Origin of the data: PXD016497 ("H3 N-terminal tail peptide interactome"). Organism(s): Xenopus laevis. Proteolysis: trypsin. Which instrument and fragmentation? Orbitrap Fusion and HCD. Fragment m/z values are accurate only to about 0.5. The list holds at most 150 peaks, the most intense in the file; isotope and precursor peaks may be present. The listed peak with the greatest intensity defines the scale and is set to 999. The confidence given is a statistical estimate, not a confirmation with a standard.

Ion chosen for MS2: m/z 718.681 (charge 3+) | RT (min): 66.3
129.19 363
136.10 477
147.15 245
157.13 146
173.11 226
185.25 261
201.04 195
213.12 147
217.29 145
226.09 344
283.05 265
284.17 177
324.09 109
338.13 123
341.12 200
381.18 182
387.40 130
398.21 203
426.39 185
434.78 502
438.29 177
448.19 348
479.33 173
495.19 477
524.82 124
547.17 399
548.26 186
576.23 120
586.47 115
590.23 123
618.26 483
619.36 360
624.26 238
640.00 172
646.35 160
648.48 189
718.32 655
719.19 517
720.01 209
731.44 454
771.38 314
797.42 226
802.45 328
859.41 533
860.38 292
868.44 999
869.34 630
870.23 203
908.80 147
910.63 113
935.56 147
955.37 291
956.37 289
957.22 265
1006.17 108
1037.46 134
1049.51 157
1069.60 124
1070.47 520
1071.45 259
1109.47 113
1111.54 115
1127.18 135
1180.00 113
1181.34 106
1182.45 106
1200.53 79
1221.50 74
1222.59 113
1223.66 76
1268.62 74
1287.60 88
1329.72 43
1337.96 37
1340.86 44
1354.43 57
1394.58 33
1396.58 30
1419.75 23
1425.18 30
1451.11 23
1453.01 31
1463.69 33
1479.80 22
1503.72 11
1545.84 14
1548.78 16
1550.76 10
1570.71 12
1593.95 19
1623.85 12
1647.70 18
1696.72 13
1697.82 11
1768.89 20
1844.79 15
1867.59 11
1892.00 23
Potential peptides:
1) YFHVAIAGPQDSPFEGGSFK	secure
Modified residues: none
Calculated mass: 2153.0218 Da
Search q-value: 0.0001
Protein match: UBC core domain-containing protein (XELAEV_18021232mg, A0A974DBC4)
Species: Xenopus laevis
Observed mass: 2153.021 Da
Order not shown by the fragments: Y1-H3, P9-Q10, S18-F19
Marked peaks: 147.15 y(1) | 381.18 y(3) | 438.29 y(4) | 495.19 y(5) | 624.26 y(6) | 771.38 y(7) | 868.44 y(8) | 434.78 y(8)++ | 955.37 y(9) | 1070.47 y(10) | 648.48 y(12)++ | 448.19 b(3) | 547.17 b(4) | 618.26 b(5) | 731.44 b(6) | 802.45 b(7) | 859.41 b(8) | 1268.62 b(12)-H2O | 283.05 a(2) | 136.10 immonium Y | 548.26 b(4) iso1 | 860.38 b(8) iso1 | 869.34 y(8) iso1 | 1071.45 y(10) iso1